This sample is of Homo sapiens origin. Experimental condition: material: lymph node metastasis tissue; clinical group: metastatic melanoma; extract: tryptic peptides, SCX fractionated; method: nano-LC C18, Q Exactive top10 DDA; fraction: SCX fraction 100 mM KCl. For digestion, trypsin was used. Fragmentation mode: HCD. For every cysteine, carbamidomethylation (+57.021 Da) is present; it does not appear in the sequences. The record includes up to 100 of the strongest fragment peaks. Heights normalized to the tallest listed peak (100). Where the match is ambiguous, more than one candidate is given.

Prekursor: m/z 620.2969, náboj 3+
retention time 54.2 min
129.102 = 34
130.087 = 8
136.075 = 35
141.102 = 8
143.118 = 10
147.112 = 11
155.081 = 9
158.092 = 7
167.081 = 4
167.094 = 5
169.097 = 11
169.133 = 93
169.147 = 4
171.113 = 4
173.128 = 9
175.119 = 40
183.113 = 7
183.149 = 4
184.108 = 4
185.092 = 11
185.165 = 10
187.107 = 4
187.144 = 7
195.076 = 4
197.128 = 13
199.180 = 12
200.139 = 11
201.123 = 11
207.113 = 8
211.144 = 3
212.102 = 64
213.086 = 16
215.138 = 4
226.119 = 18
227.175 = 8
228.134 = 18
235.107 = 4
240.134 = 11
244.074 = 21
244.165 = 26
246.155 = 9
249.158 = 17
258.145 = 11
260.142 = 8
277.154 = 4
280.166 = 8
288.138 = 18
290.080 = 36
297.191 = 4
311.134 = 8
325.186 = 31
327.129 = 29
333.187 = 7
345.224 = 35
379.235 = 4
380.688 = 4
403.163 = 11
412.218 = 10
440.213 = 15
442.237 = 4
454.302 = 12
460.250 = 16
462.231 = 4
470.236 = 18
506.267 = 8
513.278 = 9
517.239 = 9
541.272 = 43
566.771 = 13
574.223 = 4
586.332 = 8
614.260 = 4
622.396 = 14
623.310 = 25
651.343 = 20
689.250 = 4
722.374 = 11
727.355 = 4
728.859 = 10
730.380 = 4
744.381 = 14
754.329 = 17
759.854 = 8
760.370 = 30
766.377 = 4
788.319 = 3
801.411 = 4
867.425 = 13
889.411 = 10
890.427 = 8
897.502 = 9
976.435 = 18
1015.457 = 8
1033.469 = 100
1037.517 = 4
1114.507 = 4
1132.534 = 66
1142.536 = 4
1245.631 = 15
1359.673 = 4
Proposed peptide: (carb)-IMDPNIVGSEHYDVAR (99%)
Molecular formula: C79H123N23O27S | Theoretical neutral mass: 1857.8679 Da | Precursor error: +0.5 ppm | Organism: Homo sapiens | Measured neutral mass: 1857.869 Da
Interpreted peaks: 1033.47 (y9); 1132.53 (y10); 175.12 (y1); 136.08 (Y immonium); 345.22 (y3); 129.10 (a1); 325.19 (int(PNI)); 760.37 (y6); 327.13 (int(DPN)); 623.31 (y5); 288.14 (b2); 976.44 (y8); 460.25 (y4); 440.21 (int(DPNI)); 1245.63 (y11); 566.77 (y10++); 403.16 (b3); 728.86 (y13++); 889.41 (y7); 246.16 (y2); 517.24 (y9++); 260.14 (a2); 1015.46 (y9-H2O); 158.09 (y1-NH3); 380.69 (y6++); 442.24 (y4-H2O); 614.26 (b5); 1359.67 (y12)